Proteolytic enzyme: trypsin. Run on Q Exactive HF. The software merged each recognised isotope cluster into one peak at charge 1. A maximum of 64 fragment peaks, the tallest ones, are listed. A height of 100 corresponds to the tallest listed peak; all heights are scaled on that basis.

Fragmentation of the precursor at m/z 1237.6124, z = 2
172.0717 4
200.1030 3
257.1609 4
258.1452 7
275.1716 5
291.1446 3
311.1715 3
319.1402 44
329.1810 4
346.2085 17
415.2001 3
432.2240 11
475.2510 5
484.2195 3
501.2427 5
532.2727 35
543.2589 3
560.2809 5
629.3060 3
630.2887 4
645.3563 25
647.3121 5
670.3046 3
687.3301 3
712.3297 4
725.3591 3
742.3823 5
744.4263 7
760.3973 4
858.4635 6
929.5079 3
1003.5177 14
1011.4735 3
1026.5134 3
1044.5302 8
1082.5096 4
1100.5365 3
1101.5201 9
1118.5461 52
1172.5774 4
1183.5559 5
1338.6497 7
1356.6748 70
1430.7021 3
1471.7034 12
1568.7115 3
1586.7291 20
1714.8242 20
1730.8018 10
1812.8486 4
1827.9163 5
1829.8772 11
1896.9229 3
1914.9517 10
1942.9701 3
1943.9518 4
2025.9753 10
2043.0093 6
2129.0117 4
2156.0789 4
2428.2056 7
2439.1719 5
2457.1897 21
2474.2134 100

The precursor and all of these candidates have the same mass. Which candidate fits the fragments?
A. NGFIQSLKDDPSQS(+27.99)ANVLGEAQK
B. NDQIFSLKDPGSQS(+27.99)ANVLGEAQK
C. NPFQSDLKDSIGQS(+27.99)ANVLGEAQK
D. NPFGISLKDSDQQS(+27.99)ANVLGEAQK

Answer: A (NGFIQSLKDDPSQS(+27.99)ANVLGEAQK). Matched b and y ions stand at 32 for A, 16 for B, 16 for C and 16 for D.

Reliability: very likely, 90%
Peaks accounted for:
- 2474.2134: prec
- 1356.6748: y13
- 1118.5461: b10
- 319.1402: b3
- 532.2727: y5
- 645.3563: y6
- 1714.8242: y16
- 1586.7291: y15
- 346.2085: y3
- 1003.5177: b9
- 1471.7034: y14
- 432.2240: b4
- 1829.8772: b17
- 2025.9753: y19-NH3
- 1914.9517: y18
- 1730.8018: b16
- 1101.5201: b10-NH3
- 1044.5302: y10
- 744.4263: y7
- 1338.6497: y13-H2O
- 258.1452: y2-NH3
- 858.4635: y8
- 2043.0093: y19
- 1827.9163: y17
- 475.2510: y4
- 560.2809: b5
- 275.1716: y2
- 742.3823: b7-H2O
- 647.3121: b6
- 2156.0789: y20
- 257.1609: y2-H2O
- 2129.0117: b20
- 172.0717: b2
- 630.2887: b6-NH3
- 760.3973: b7
- 329.1810: y3-NH3
- 1812.8486: b17-NH3
- 1172.5774: y11
- 291.1446: a3
- 543.2589: b5-NH3
- 1430.7021: b13
- 1568.7115: y15-H2O
- 415.2001: b4-NH3
- 1100.5365: b21++
- 1896.9229: y18-H2O
- 629.3060: b6-H2O
- 929.5079: y9
- 1942.9701: b18
- 200.1030: int(AQ)
- 1026.5134: y10-H2O